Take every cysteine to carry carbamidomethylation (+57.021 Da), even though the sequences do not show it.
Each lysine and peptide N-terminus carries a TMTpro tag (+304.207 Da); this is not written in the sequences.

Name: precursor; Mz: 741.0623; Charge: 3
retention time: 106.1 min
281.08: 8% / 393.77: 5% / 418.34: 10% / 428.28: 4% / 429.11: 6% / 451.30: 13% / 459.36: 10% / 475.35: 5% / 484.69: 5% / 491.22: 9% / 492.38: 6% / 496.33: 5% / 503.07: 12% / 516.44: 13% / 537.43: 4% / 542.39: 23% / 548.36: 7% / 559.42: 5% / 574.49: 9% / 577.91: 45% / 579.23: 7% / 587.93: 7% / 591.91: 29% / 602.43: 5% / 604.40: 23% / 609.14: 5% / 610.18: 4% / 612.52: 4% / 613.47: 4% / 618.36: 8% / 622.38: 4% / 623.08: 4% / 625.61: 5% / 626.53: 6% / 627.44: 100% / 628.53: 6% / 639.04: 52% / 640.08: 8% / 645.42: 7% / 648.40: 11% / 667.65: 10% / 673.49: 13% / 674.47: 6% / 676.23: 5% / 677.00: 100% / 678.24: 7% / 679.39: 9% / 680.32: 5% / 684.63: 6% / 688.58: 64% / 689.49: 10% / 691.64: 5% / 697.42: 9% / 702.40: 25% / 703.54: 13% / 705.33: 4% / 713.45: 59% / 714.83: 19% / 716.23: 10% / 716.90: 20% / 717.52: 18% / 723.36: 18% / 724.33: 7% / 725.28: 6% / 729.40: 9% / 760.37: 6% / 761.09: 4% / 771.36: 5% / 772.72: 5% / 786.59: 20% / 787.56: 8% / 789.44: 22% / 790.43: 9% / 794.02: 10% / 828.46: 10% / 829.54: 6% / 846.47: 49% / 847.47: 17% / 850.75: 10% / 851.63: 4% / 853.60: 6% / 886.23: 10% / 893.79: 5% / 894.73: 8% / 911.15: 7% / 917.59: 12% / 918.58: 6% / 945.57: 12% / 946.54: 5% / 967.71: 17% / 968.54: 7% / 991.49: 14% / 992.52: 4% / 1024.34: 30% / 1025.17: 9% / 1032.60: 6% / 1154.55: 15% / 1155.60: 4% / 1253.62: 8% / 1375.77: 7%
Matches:
  LLAALMDDEVGSGEDLLR: almost certain, 99%
Molecular formula: C89[13C]7H162N22[15N]2O33S
Precursor error: +0.8 ppm
Bonds covered: 15 of 17
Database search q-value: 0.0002
From protein: Talin-2 (TLN2, Q9Y4G6)
Organism: Homo sapiens
Neutral mass: 2220.165 Da
Peak labels:
| m/z | ion |
|---|---|
| 516.44 | y4+ |
| 645.42 | y5+ |
| 702.40 | y6+ |
| 789.44 | y7+ |
| 846.47 | y8+ |
| 945.57 | y9+ |
| 418.34 | b1+ |
| 602.43 | b3+ |
| 673.49 | b4+ |
| 786.59 | b5+ |
| 917.59 | b6+ |
| 1032.60 | b7+ |
| 639.04 | b9++ |
| 1375.77 | b10+ |
| 688.58 | b10++ |
| 716.90 | b11++ |
| 853.60 | b14++ |
| 911.15 | b15++ |
| 967.71 | b16++ |
| 1024.34 | b17++ |
| 828.46 | y8-H2O+ |
| 679.39 | b10-H2O++ |
| 574.49 | a3+ |
| 674.47 | b4+ isotope |
| 703.54 | y6+ isotope |
| 787.56 | b5+ isotope |
| 790.43 | y7+ isotope |
| 829.54 | y8-H2O+ isotope |
| 847.47 | y8+ isotope |
| 918.58 | b6+ isotope |
| 946.54 | y9+ isotope |

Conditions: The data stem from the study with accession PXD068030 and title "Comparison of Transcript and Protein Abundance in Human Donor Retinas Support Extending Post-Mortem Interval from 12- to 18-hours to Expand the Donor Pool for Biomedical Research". organism=Homo sapiens. Recorded for this sample: material: retina (macular punch inferior to fovea); mixed in multiplex: post-mortem interval 12 h and 18 h, 7 donors; fraction: high pH fraction 27% acetonitrile. The proteins were cleaved with trypsin. MS/MS on Orbitrap Eclipse, fragmentation by CID. Fragment masses are of low resolution, good to about 0.5 m/z.